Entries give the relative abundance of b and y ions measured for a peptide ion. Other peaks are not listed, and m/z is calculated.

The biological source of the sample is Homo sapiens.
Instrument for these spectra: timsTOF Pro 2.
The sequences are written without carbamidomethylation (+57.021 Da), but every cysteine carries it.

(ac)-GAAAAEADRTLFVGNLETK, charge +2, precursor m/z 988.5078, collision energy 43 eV
    313.151 810 [b(4)]
    377.203 425 [y(3)]
    384.188 732 [b(5)]
    490.287 354 [y(4)]
    513.230 873 [b(6)]
    661.352 771 [y(6)]
    760.420 944 [y(7)]
    855.396 472 [b(9)]
    907.488 519 [y(8)]
    956.443 299 [b(10)]
    1069.527 275 [b(11)]
    1121.620 999 [y(10)]
    1216.596 362 [b(12)]
    1315.664 401 [b(13)]
    1372.686 307 [b(14)]

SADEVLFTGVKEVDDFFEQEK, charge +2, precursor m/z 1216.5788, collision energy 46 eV
    502.214 460 [b(5)]
    615.298 999 [b(6)]
    680.325 601 [y(5)]
    827.393 548 [y(6)]
    942.420 981 [y(7)]
    1276.642 575 [b(12)]
    1413.653 539 [y(11)]
    1605.764 256 [b(15)]

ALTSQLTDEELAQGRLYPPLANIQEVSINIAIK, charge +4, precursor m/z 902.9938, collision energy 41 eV
    331.234 700 [y(3)]
    379.742 985 [y(7)++]
    501.267 715 [b(5)]
    558.361 222 [y(5)]
    614.351 389 [b(6)]
    614.369 666 [y(11)++]
    671.445 361 [y(6)]
    758.477 430 [y(7)]
    830.425 312 [b(8)]
    857.545 444 [y(8)]
    986.588 631 [y(9)]
    1042.537 999 [b(19)++]
    1088.511 298 [b(10)]
    1114.647 513 [y(10)]
    1134.597 756 [b(21)++]
    1201.595 715 [b(11)]

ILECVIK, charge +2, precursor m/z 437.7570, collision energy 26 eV
    260.197 376 [y(2)]
    356.218 313 [b(3)]
    359.265 367 [y(3)]
    519.296 231 [y(4)]
    615.317 281 [b(5)]
    648.339 367 [y(5)]
    761.423 999 [y(6)]

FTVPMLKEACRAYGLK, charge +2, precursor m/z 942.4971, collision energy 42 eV
    480.282 999 [y(4)]
    689.369 899 [b(6)]
    938.488 861 [y(8)]
    946.507 712 [b(8)]
    1067.530 737 [y(9)]
    1536.802 937 [y(13)]

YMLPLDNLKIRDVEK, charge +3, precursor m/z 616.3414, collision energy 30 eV
    295.111 253 [b(2)]
    375.224 85 [y(3)]
    408.195 215 [b(3)]
    500.811 51 [y(8)++]
    557.833 92 [y(9)++]
    601.336 132 [b(10)++]
    615.346 185 [y(10)++]
    646.352 111 [y(5)]
    671.888 264 [y(11)++]
    720.414 999 [y(12)++]
    733.359 13 [b(6)]
    759.436 122 [y(6)]
    776.956 643 [y(13)++]
    842.477 195 [y(14)++]
    850.956 116 [b(14)++]
    887.531 62 [y(7)]
    1000.615 92 [y(8)]
    1342.769 94 [y(11)]